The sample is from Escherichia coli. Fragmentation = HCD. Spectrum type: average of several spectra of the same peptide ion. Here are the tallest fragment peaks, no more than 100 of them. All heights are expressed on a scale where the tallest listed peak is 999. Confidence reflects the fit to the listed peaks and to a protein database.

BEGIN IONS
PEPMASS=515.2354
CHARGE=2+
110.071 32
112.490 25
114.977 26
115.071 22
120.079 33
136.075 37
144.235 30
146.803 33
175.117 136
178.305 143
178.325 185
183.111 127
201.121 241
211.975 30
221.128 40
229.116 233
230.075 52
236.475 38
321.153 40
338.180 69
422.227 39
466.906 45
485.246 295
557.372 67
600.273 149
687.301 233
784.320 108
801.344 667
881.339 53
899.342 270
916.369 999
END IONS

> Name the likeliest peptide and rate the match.
IDNSDFYR
Confidence: almost certain

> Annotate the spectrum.
m/z 916.369: y7
m/z 801.344: y6
m/z 485.246: y3
m/z 899.342: y7-NH3
m/z 201.121: a2
m/z 687.301: y5
m/z 229.116: b2
m/z 600.273: y4
m/z 175.117: y1
m/z 784.320: y6-NH3
m/z 338.180: y2
m/z 230.075: internal-DN
m/z 321.153: y2-NH3
m/z 136.075: imm(Y)
m/z 120.079: imm(F)

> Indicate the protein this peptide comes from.
Phosphoserine aminotransferase (serC, P23721), residues 280 to 287.

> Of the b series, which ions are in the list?
b2.

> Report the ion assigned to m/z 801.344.
The peak at m/z 801.344 belongs to y6, i.e. the last 6 residues (NSDFYR), charge 1+.